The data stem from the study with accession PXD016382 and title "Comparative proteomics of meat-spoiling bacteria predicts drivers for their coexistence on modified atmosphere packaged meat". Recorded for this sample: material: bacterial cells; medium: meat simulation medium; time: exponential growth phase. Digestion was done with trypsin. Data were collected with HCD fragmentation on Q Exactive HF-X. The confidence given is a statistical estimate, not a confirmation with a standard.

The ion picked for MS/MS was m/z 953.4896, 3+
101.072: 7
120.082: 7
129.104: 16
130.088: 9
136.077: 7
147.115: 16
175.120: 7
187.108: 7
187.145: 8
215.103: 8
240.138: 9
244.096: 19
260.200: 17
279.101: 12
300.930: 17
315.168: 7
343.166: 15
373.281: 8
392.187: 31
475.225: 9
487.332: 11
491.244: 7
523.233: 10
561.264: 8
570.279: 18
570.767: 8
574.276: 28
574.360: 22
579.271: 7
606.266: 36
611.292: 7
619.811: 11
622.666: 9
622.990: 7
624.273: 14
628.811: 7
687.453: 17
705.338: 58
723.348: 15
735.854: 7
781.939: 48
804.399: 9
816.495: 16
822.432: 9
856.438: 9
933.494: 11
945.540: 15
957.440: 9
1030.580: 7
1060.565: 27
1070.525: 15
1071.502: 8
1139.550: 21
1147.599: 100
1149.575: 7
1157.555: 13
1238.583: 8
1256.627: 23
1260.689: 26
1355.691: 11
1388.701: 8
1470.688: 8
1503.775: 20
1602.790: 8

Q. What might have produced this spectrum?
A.
* EKLNGNDDALSVVDQLSDEEISNLLK, 0.99

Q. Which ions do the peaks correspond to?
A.
- imm. Q, 101.072
- y1-H2O, 129.104
- y1-NH3, 130.088
- y1, 147.115
- internal SV, 187.108
- y3++, 187.145
- internal VD, 215.103
- b2-H2O, 240.138
- internal DQ, 244.096
- y2, 260.200
- internal ISN, 315.168
- internal VDQ, 343.166
- y3, 373.281
- y4, 487.332
- b11-H2O++, 570.279
- b11-NH3++, 570.767
- y5, 574.360
- b11++, 579.271
- b12-H2O++, 619.811
- b12++, 628.811
- y6, 687.453
- b14++, 735.854
- y7, 816.495
- b16++, 856.438
- y8, 945.540
- b9, 957.440
- y9, 1060.565
- b10, 1070.525
- b11-H2O, 1139.550
- y10, 1147.599
- b11, 1157.555
- b12, 1256.627
- y11, 1260.689
- b13, 1355.691
- b14, 1470.688
- y13, 1503.775